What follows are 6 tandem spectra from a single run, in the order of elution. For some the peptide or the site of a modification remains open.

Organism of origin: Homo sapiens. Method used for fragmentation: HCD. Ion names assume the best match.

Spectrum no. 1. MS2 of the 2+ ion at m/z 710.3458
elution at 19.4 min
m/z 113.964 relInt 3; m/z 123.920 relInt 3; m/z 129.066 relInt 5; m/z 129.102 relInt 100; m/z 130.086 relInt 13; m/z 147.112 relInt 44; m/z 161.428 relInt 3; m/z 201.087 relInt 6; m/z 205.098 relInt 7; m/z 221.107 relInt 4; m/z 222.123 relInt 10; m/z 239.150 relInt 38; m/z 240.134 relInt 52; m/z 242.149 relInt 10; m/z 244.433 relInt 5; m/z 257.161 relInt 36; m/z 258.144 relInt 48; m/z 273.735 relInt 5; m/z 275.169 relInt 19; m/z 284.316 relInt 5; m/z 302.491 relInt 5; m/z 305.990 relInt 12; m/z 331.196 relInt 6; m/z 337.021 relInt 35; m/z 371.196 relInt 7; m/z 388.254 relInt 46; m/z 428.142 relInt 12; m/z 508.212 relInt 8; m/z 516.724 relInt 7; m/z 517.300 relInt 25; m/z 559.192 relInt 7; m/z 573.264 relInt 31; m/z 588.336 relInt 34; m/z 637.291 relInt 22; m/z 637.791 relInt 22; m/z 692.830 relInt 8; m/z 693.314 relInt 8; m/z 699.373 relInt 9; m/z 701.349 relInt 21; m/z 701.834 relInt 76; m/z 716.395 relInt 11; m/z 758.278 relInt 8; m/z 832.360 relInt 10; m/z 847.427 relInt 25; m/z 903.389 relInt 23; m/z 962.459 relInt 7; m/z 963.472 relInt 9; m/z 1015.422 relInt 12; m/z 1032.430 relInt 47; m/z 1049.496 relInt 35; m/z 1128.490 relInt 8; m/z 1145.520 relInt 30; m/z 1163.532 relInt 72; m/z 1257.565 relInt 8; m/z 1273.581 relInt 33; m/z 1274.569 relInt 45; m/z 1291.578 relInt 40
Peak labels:
147.112  y1+
275.169  y2+
388.254  y3+
517.300  y4+
588.336  y5+
716.395  y6+
847.427  y7+
962.459  y8+
1049.496  y9+
1163.532  y10+
1291.578  y11+
257.161  b2+
573.264  b5+
832.360  b7+
903.389  b8+
1032.430  b9+
516.724  b9++
1145.520  b10+
1273.581  b11+
637.291  b11++
129.102  y1-H2O+
130.086  y1-NH3+
258.144  y2-NH3+
699.373  y6-NH3+
1274.569  y11-NH3+
637.791  y11-NH3++
239.150  b2-H2O+
240.134  b2-NH3+
1015.422  b9-NH3+
508.212  b9-NH3++
1128.490  b10-NH3+
701.349  parent-H2O++
701.834  parent-NH3++
201.087  int AE
242.149  int LQ
Putative peptide: KQNSDMQAELQK
Confidence: 99%
Alternative assignments: none found
Theoretical neutral mass: 1418.6824 Da
Mass error: -3.8 ppm
Order not fixed by the main ion series: none

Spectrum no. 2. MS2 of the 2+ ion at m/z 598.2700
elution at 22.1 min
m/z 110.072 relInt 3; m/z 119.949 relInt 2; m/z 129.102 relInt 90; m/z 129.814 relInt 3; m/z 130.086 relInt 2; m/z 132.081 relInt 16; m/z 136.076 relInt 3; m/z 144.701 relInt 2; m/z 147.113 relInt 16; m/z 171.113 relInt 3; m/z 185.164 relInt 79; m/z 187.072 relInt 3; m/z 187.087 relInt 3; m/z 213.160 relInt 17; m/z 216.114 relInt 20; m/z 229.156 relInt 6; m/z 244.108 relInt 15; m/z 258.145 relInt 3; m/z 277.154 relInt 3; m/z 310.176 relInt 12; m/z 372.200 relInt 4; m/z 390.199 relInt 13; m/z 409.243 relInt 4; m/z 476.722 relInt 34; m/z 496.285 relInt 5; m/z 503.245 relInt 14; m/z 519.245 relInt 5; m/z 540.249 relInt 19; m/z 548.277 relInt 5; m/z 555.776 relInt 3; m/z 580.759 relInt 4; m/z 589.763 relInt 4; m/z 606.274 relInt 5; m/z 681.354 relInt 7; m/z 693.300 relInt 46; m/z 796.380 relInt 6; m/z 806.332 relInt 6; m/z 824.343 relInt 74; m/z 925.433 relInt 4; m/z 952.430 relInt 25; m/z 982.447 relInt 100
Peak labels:
147.113  y1+
390.199  y3+
519.245  y4+
606.274  y5+
693.300  y6+
824.343  y7+
952.430  y8+
476.722  y8++
806.332  b7+
129.102  y1-H2O+
130.086  y1-NH3+
258.145  y2-H2O+
589.763  parent-NH3++
Putative peptide: NQ(+0.98)KMSSENEK
Confidence: 40%
Alternative assignments: N(+0.98)QKMSSENEK, probability 40%; NQKMSSENEK picked at isotope +1, probability 10%
Apparently also in the isolation window: VIGEDGQSVYK [z=2] - b2+ 213.160, y2+ 310.176, y3+ 409.243, y6+ 681.354, y7+ 796.380, y9+ 982.447

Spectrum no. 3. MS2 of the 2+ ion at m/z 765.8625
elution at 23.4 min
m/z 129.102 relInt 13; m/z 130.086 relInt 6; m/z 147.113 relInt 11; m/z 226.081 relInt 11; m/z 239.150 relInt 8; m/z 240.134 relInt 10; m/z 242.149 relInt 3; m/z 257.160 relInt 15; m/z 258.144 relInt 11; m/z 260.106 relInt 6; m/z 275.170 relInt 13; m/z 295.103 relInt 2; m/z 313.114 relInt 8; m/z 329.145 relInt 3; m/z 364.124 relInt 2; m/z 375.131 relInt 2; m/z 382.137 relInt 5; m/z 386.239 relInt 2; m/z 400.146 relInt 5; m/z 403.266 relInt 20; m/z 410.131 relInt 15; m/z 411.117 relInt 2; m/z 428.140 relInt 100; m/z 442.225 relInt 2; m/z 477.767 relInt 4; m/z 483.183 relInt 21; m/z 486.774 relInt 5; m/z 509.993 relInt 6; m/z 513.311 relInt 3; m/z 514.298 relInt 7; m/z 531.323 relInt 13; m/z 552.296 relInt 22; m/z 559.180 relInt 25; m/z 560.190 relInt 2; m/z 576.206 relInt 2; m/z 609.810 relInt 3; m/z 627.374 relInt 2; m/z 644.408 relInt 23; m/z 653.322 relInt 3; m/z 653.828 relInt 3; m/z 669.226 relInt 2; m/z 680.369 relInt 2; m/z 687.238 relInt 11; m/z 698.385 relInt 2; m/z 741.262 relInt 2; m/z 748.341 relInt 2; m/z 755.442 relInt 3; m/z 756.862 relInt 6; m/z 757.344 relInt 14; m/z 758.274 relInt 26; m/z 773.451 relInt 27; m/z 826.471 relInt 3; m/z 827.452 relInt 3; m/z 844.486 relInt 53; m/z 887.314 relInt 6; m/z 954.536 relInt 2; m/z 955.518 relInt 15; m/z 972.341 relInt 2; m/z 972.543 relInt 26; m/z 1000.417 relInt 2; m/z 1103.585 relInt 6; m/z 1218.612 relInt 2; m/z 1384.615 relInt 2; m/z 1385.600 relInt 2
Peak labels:
275.170  y2+
403.266  y3+
531.323  y4+
644.408  y5+
773.451  y6+
844.486  y7+
972.543  y8+
486.774  y8++
1103.585  y9+
552.296  y9++
1218.612  y10+
609.810  y10++
653.322  y11++
226.081  b2+
313.114  b3+
428.140  b4+
559.180  b5+
687.238  b6+
758.274  b7+
887.314  b8+
257.160  y2-H2O+
258.144  y2-NH3+
386.239  y3-NH3+
513.311  y4-H2O+
514.298  y4-NH3+
627.374  y5-NH3+
755.442  y6-H2O+
826.471  y7-H2O+
827.452  y7-NH3+
954.536  y8-H2O+
955.518  y8-NH3+
477.767  y8-H2O++
295.103  b3-H2O+
410.131  b4-H2O+
411.117  b4-NH3+
669.226  b6-H2O+
400.146  a4+
756.862  parent-H2O++
757.344  parent-NH3++
242.149  int LQ
260.106  int MQ
329.145  int QAE
375.131  int DMQ
442.225  int QAEL
653.828  y11++ 13C
Putative peptide: (-17.03)-QNSDMQAELQKKQ
Confidence: 99%
Alternative assignments: none found
Theoretical neutral mass: 1529.7144 Da
Mass error: -2.6 ppm
Order not fixed by the main ion series: Q1-N2, K12-Q13

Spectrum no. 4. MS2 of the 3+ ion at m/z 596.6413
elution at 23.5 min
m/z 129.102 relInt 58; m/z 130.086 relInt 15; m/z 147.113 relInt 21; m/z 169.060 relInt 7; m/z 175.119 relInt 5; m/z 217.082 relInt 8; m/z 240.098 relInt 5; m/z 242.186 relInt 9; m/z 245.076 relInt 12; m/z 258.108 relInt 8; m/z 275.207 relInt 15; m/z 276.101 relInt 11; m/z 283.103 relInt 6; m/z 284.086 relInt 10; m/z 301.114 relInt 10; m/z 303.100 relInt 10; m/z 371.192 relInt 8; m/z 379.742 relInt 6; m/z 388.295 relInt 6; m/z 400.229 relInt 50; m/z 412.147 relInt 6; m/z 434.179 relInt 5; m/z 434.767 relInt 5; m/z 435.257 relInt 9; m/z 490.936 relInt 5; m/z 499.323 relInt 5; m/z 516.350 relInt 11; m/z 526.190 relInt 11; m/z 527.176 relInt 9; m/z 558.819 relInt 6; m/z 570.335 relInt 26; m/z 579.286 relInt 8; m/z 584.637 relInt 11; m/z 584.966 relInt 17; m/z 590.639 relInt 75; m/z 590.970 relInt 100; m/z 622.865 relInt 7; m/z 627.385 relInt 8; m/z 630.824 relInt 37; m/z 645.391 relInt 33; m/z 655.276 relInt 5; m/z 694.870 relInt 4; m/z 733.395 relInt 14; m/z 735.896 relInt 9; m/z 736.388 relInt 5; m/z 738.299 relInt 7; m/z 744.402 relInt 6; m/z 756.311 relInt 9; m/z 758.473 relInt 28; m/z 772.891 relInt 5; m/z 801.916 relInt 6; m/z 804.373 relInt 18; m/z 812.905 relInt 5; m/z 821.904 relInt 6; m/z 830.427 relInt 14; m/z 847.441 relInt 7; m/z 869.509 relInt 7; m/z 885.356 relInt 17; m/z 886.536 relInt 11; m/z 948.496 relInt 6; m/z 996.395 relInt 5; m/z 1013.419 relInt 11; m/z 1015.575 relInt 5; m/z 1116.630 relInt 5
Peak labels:
147.113  y1+
275.207  y2+
388.295  y3+
516.350  y4+
645.391  y5+
758.473  y6+
379.742  y6++
886.536  y7+
1015.575  y8+
1116.630  y9+
558.819  y9++
622.865  y10++
744.402  y12++
801.916  y13++
830.427  y14++
301.114  b3+
129.102  y1-H2O+
130.086  y1-NH3+
499.323  y4-NH3+
627.385  y5-H2O+
869.509  y7-NH3+
434.767  y7-H2O++
435.257  y7-NH3++
735.896  y12-NH3++
821.904  y14-NH3++
169.060  b2-NH3+
283.103  b3-H2O+
284.086  b3-NH3+
412.147  b4-NH3+
526.190  b5-H2O+
527.176  b5-NH3+
655.276  b6-NH3+
756.311  b7-NH3+
885.356  b8-NH3+
1013.419  b9-NH3+
812.905  b14-NH3++
590.639  parent-H2O+++
590.970  parent-NH3+++
240.098  int EQ-H2O
242.186  int LK
258.108  int EQ
371.192  int EQL
Putative peptide: QGDQDKTEQLEQLKK
Confidence: 99%
Alternative assignments: none found
Theoretical neutral mass: 1786.9061 Da
Mass error: -2.3 ppm
Order not fixed by the main ion series: Q4-D5

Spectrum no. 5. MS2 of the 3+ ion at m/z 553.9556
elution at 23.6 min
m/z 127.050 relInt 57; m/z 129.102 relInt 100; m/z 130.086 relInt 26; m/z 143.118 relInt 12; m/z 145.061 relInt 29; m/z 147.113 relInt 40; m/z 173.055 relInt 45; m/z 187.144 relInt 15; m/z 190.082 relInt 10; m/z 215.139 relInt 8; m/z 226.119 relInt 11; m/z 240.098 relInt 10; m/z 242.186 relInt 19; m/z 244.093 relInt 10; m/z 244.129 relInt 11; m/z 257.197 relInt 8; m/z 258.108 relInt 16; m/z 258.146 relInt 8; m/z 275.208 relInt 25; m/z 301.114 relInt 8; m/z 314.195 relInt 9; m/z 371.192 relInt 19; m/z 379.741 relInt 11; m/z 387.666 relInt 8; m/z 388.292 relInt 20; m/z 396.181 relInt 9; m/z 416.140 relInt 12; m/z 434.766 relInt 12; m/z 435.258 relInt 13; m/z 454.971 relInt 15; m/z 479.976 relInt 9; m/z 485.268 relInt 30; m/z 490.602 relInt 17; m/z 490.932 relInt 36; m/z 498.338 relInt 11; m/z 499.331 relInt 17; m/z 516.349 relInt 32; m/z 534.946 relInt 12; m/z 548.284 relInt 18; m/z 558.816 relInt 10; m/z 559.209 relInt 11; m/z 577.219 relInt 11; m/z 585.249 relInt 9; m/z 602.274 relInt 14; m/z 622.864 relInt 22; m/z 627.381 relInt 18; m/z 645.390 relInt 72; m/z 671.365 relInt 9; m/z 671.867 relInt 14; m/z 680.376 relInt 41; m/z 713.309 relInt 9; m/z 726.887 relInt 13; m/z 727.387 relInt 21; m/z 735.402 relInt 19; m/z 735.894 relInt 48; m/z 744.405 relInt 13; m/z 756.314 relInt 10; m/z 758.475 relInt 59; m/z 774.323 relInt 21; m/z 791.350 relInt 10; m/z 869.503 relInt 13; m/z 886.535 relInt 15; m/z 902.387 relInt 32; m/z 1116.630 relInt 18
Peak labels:
147.113  y1+
275.208  y2+
388.292  y3+
516.349  y4+
645.390  y5+
758.475  y6+
379.741  y6++
886.535  y7+
1116.630  y9+
558.816  y9++
622.864  y10++
680.376  y11++
744.405  y12++
534.946  y13+++
173.055  b2+
301.114  b3+
416.140  b4+
774.323  b7+
387.666  b7++
902.387  b8+
129.102  y1-H2O+
130.086  y1-NH3+
257.197  y2-H2O+
498.338  y4-H2O+
627.381  y5-H2O+
314.195  y5-H2O++
869.503  y7-NH3+
434.766  y7-H2O++
435.258  y7-NH3++
671.365  y11-H2O++
671.867  y11-NH3++
735.402  y12-H2O++
735.894  y12-NH3++
756.314  b7-H2O+
145.061  a2+
548.284  parent-NH3+++
240.098  int EQ-H2O
242.186  int LK
244.093  int DQ
244.129  int DK
258.108  int EQ
371.192  int EQL
Putative peptide: GDQDKTEQLEQLKK
Confidence: 99%
Alternative assignments: none found
Theoretical neutral mass: 1658.8475 Da
Mass error: -1.5 ppm
Order not fixed by the main ion series: T6-E7

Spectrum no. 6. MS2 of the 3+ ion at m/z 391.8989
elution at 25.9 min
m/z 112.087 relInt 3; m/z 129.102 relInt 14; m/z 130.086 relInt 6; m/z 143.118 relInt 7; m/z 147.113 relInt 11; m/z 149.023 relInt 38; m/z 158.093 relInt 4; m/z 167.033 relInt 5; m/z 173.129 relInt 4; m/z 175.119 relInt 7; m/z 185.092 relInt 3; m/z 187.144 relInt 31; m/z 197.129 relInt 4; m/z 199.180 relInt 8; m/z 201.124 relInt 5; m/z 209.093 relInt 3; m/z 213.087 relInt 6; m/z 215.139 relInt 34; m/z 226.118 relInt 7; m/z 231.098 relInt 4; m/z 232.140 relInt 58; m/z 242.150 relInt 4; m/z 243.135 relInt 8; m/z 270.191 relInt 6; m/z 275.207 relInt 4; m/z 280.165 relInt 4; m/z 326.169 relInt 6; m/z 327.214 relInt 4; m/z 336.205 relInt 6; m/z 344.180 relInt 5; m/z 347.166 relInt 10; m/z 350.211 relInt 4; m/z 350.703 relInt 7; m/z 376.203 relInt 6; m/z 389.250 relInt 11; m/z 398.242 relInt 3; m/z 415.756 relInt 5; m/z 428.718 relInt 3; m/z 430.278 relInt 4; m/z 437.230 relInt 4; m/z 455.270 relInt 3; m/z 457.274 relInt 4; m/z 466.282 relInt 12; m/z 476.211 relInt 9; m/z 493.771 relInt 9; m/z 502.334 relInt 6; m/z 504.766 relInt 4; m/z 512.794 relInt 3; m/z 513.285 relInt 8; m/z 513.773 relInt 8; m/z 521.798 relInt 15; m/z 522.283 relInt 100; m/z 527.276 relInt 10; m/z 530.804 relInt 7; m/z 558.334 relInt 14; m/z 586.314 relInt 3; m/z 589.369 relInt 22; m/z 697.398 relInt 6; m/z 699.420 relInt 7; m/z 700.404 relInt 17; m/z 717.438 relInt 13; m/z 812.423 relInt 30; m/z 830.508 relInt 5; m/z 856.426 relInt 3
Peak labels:
147.113  y1+
275.207  y2+
389.250  y3+
502.334  y4+
589.369  y5+
830.508  y7+
415.756  y7++
466.282  y8++
530.804  y9++
243.135  b2+
344.180  b3+
129.102  y1-H2O+
130.086  y1-NH3+
699.420  y6-H2O+
700.404  y6-NH3+
350.211  y6-H2O++
350.703  y6-NH3++
521.798  y9-H2O++
326.169  b3-H2O+
215.139  a2+
173.129  int SI-CO
201.124  int SI
213.087  int ET-H2O
231.098  int ET
242.150  int LQ
Putative peptide: LETLQSINKK
Confidence: 99%
Alternative assignments: none found
Theoretical neutral mass: 1172.6765 Da
Mass error: -1.4 ppm
Order not fixed by the main ion series: L4-Q5